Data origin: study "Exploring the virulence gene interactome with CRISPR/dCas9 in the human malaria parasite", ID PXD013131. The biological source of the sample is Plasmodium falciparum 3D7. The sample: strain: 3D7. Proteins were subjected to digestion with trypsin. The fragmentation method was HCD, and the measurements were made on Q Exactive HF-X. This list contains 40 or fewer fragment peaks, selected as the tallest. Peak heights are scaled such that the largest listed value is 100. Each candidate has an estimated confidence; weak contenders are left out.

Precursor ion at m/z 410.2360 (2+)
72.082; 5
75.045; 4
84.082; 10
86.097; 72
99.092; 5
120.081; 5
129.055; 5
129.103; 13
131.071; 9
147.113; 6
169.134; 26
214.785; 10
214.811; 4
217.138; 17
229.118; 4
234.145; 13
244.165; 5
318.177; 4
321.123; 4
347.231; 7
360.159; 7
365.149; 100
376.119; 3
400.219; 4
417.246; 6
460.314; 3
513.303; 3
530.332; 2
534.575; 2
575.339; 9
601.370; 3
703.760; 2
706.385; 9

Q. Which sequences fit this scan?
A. LMDLISK, probability 98%

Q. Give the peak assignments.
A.
| m/z | ion |
|---|---|
| 84.082 | K-NH3 immonium |
| 86.097 | L/I immonium |
| 129.103 | y1-H2O |
| 147.113 | y1 |
| 217.138 | a2 |
| 234.145 | y2 |
| 347.231 | y3 |
| 360.159 | b3 |
| 460.314 | y4 |
| 575.339 | y5 |
| 706.385 | y6 |

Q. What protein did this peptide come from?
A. Endoplasmin, putative (PF3D7_1222300, Q8I0V4), residues 260 to 266; number of other genes with the same peptide: 1.